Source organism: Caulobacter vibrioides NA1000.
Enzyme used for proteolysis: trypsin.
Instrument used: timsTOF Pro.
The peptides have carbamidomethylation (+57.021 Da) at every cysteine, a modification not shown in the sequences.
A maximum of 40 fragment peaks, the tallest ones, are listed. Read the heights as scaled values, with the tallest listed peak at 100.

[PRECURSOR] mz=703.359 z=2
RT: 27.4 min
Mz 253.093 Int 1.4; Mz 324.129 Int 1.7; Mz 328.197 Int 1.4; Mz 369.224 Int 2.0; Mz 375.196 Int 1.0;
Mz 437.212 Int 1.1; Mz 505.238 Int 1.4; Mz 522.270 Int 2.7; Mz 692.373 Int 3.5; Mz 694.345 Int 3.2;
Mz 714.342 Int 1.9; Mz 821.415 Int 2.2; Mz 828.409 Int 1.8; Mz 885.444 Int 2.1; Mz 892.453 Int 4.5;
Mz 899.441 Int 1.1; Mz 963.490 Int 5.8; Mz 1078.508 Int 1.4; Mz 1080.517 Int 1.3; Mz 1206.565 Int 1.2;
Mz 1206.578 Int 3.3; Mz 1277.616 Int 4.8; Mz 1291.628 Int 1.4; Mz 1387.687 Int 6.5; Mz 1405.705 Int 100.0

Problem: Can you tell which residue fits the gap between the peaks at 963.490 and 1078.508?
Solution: The interval measures 115.018 and matches aspartate (D), residue mass 115.027.

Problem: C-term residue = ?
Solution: Arginine, R.

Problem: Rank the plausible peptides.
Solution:
#1 KAGADAAEAVFAER (prob. 0.99)

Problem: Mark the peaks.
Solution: b4 328.197, y3 375.196, y4-NH3 505.238, y4 522.270, y6 692.373, precursor-H2O²⁺ 694.345, b8 714.342, y7 821.415, y8 892.453, y9 963.490, y10 1078.508, y12 1206.578, y13 1277.616, precursor 1405.705
Probable co-eluting peptide: DHALAACGLEPPR, charge 2, m/z 703.85; its peaks: b2 253.093, b3 324.129, y3 369.224, b4 437.212, y7 828.409, y8 899.441